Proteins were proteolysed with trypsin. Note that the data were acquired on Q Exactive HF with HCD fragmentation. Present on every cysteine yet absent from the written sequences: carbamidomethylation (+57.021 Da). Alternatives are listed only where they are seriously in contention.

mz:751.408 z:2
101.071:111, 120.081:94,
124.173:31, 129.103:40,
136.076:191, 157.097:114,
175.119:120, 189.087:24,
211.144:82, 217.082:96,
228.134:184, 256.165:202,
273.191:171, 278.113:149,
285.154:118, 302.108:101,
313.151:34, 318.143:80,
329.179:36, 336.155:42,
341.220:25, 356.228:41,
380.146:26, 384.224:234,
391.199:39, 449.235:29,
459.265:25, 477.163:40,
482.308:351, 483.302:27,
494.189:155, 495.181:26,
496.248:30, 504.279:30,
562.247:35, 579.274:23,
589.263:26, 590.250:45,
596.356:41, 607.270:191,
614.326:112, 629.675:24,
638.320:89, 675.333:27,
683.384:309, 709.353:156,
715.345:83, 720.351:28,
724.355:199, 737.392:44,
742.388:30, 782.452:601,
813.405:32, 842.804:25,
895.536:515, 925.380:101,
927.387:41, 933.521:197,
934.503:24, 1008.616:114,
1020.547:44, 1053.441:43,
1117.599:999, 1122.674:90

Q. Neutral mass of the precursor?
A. (m/z − 1.00728) × 2 = 1500.801 Da.

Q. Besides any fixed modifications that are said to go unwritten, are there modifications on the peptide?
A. No, none to report.

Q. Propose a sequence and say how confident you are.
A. TDYNLIVSNPPIR
Match confidence: fairly high, 90%

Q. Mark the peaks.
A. Imm-Y = 136.076; y1 = 175.119; a2 = 189.087; internal PI = 211.144; b2 = 217.082; internal NL = 228.134; internal YN = 278.113; internal NLI = 341.220; b3 = 380.146; internal YNL = 391.199; b4-NH3 = 477.163; y4 = 482.308; b4 = 494.189; internal YNLI = 504.279; a5 = 579.274; b5-H2O = 589.263; b5-NH3 = 590.250; y5 = 596.356; b5 = 607.270; y6 = 683.384; b6 = 720.351; y7 = 782.452; y8 = 895.536; y9 = 1008.616; y10 = 1122.674

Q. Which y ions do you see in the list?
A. y1, y4, y5, y6, y7, y8, y9 and y10.

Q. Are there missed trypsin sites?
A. None present.